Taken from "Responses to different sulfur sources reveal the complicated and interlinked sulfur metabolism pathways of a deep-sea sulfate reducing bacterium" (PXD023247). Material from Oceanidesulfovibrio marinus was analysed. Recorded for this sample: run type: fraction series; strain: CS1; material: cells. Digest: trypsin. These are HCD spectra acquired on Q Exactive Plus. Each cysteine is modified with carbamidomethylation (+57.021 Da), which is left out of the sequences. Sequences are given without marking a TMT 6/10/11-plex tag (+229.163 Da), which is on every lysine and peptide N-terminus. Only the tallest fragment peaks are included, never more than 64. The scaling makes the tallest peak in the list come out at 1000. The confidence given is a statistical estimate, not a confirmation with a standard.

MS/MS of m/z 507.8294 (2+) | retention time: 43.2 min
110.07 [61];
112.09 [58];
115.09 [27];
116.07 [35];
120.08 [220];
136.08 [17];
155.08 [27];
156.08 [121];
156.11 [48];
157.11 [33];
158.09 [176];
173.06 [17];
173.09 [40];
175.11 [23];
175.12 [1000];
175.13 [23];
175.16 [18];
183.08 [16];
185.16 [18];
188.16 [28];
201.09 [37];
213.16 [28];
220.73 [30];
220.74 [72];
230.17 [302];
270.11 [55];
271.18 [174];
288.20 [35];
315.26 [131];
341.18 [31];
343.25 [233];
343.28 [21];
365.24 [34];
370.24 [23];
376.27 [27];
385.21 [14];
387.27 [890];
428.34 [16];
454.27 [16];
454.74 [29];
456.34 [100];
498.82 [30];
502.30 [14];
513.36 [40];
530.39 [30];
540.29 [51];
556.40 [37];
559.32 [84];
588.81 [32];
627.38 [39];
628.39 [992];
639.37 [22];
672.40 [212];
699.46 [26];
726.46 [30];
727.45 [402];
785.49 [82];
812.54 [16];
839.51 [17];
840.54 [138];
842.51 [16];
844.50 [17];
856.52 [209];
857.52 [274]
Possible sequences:
#1 LLGDVLR: firm, 99%
Elemental formula: C43[13C]4H84N11[15N]O12 | Calculated monoisotopic mass: 1013.6436 Da | Matched intensity: 73% | Backbone bonds with an ion: 6 of 6 | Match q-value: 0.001 | Order not shown by the fragments: none
Labelled peaks:
- y(1), 175.12
- b(4), 628.39
- y(3), 387.27
- b(5), 727.45
- tag ion, 230.17
- b(1), 343.25
- y(6), 672.40
- y(1)-NH3, 158.09
- y(2)-NH3, 271.18
- b(6), 840.54
- a(1), 315.26
- b(2), 456.34
- y(5), 559.32
- imm(R-NH3), 112.09
- b(3), 513.36
- y(2), 288.20
- y(1)-H2O, 157.11
- p-H2O^2, 498.82
- int(VL), 213.16
- a(5), 699.46
- y(3)-NH3, 370.24
- int(VL-CO), 185.16
- int(GD), 173.06
- a(6), 812.54
- a(2), 428.34
- int(LGDV), 385.21
- y(4), 502.30